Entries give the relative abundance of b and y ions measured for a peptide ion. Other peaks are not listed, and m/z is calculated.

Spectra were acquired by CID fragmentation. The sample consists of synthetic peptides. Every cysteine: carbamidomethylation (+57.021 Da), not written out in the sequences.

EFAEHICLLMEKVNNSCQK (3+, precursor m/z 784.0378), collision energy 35
[275.171,8%] = y2
[277.118,6%] = b2
[348.155,5%] = b3
[375.664,8%] = y6(2+)
[425.198,8%] = y7(2+)
[435.202,11%] = y3
[444.189,3%] = b7(2+)
[477.198,6%] = b4
[489.245,33%] = y8(2+)
[500.731,5%] = b8(2+)
[522.234,23%] = y4
[553.767,9%] = y9(2+)
[557.273,11%] = b9(2+)
[614.257,19%] = b5
[619.287,45%] = y10(2+)
[622.794,6%] = b10(2+)
[636.277,25%] = y5
[675.829,11%] = y11(2+)
[687.315,11%] = b11(2+)
[727.341,22%] = b6
[732.371,23%] = y12(2+)
[750.320,81%] = y6
[751.363,100%] = b12(2+)
[800.897,11%] = b13(2+)
[812.386,69%] = y13(2+)
[849.388,92%] = y7
[857.918,8%] = b14(2+)
[868.928,47%] = y14(2+)
[887.372,8%] = b7
[914.940,5%] = b15(2+)
[937.458,100%] = y15(2+)
[958.456,45%] = b16(2+)
[977.483,19%] = y8
[1000.456,11%] = b8
[1001.979,22%] = y16(2+)
[1037.498,75%] = y17(2+)
[1038.471,23%] = b17(2+)
[1102.500,19%] = b18(2+)
[1106.526,17%] = y9
[1111.032,5%] = y18(2+)
[1113.540,23%] = b9
[1237.566,11%] = y10
[1244.580,11%] = b10
[1350.650,3%] = y11
[1373.623,8%] = b11

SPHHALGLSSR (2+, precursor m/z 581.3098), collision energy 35
[420.738,8%] = y8(2+)
[459.210,1%] = b4
[489.267,100%] = y9(2+)
[519.289,2%] = y5
[632.373,3%] = y6
[703.410,9%] = y7
[840.469,7%] = y8

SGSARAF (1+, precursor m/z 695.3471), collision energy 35
[232.093,4%] = b3
[237.123,2%] = y2
[303.130,8%] = b4
[393.224,4%] = y3
[459.231,100%] = b5
[464.262,8%] = y4
[530.268,35%] = b6
[551.294,4%] = y5
[608.315,2%] = y6

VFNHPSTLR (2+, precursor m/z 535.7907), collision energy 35
[175.119,2%] = y1
[247.144,4%] = b2
[355.701,11%] = y6(2+)
[361.187,3%] = b3
[389.251,2%] = y3
[412.722,30%] = y7(2+)
[476.283,5%] = y4
[486.257,22%] = y8(2+)
[498.246,23%] = b4
[573.336,100%] = y5
[595.299,1%] = b5
[710.394,19%] = y6
[824.437,20%] = y7
[896.462,3%] = b8